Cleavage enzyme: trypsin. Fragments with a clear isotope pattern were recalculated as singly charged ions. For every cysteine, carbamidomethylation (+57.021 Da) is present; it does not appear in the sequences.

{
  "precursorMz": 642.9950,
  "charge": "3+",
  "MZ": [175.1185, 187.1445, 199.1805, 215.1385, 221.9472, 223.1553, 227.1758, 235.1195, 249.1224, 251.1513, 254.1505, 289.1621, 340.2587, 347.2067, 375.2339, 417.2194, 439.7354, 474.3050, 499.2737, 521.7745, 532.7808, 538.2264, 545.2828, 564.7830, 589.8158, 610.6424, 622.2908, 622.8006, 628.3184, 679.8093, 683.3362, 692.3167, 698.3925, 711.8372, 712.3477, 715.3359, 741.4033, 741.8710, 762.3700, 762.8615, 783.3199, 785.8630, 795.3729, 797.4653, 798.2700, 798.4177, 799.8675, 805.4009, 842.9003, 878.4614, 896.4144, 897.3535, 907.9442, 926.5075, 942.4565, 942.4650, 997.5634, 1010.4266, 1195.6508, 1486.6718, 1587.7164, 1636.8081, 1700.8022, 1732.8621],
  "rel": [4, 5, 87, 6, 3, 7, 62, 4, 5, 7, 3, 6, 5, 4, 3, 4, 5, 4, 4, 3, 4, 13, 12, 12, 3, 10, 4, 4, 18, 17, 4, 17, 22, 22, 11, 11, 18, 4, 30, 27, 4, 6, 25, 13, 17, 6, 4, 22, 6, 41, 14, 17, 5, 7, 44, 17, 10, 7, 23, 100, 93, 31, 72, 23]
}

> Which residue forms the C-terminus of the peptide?
R = arginine.

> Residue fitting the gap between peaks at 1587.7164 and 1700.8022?
A difference of 113.0858 is observed; it matches leucine or isoleucine (L/I), residue mass 113.0841.

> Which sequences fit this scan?
LLLTGADDSVHLM[Oxidation]QQGGR
Match probability: 99%

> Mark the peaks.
{"y1": 175.1185, "internal-LT-CO": 187.1445, "a2": 199.1805, "internal-LT": 215.1385, "internal-HL-CO": 223.1553, "b2": 227.1758, "internal-HL": 251.1513, "y3": 289.1621, "b3": 340.2587, "y4": 417.2194, "y10-CH4SO(2+)": 532.7808, "y5": 545.2828, "y10(2+)": 564.7830, "y11(2+)": 622.2908, "y6-CH4SO": 628.3184, "y12(2+)": 679.8093, "y6": 692.3167, "y13(2+)": 715.3359, "y7-CH4SO": 741.4033, "y7": 805.4009, "y8-CH4SO": 878.4614, "y8": 942.4565, "y14": 1486.6718, "y15": 1587.7164, "y16-CH4SO": 1636.8081, "y16": 1700.8022}